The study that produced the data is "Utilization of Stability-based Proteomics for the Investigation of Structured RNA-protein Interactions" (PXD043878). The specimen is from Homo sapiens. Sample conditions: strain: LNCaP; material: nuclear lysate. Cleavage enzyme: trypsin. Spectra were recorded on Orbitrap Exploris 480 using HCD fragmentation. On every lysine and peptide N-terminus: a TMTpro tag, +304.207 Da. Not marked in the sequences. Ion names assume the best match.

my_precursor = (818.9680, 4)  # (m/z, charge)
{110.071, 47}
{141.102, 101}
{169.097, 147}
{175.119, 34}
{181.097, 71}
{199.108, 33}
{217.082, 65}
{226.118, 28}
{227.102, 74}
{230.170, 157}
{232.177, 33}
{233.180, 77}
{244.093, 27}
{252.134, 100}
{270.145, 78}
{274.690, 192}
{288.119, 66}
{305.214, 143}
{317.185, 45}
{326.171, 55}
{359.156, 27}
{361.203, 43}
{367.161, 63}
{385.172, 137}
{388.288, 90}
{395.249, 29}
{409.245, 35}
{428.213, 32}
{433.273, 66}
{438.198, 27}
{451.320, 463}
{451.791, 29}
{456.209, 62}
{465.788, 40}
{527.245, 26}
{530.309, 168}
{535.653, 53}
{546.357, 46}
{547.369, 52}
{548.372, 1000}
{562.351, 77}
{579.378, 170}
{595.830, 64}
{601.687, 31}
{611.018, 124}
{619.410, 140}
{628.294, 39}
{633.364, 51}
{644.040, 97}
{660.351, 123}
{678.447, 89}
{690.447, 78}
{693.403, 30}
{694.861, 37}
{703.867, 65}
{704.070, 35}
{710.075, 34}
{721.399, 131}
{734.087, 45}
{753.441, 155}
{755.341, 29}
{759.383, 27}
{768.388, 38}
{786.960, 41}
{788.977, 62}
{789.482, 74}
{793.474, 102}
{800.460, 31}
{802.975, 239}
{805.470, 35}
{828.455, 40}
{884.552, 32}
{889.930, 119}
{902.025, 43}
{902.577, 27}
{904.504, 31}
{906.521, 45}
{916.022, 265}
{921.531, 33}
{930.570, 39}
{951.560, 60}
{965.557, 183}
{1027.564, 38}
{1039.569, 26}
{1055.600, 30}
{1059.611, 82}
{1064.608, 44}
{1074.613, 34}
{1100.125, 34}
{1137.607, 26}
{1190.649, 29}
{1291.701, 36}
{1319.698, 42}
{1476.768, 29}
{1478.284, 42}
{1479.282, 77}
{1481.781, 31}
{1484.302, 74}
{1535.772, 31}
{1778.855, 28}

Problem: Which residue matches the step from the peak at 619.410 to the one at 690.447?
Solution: The residue mass of alanine (A) is 71.037, which matches the gap of 71.037.

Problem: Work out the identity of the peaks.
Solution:
* 451.320 = y1
* 548.372 = y2
* 274.690 = y2^2
* 619.410 = y3
* 690.447 = y4
* 805.470 = y5
* 906.521 = y6
* 1074.613 = y8
* 721.399 = b3
* 361.203 = b3^2
* 753.441 = b8^2
* 802.975 = b9^2
* 535.653 = b9^3
* 916.022 = b11^2
* 611.018 = b11^3
* 965.557 = b12^2
* 644.040 = b12^3
* 1064.608 = b14^2
* 710.075 = b14^3
* 1100.125 = b15^2
* 1055.600 = b14-18^2
* 693.403 = a3
* 141.102 = int(PA-28)
* 169.097 = int(PA)
* 181.097 = int(PT-18)
* 199.108 = int(PT)
* 217.082 = int(TD)
* 227.102 = int(EP)
* 252.134 = int(PTA-18)
* 270.145 = int(PTA)
* 288.119 = int(ATD)
* 326.171 = int(VPE)
* 359.156 = int(ATDA)
* 385.172 = int(PATD)
* 456.209 = int(PATDA)
* 527.245 = int(PATDAA)
* 884.552 = int(PPASKV)
* 305.214 = whole tag

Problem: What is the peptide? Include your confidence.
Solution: RMEPPASKVPEVPTAPATDAAPK (confidence 0.99)

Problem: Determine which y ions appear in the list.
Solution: y1, y2, y3, y4, y5, y6 and y8.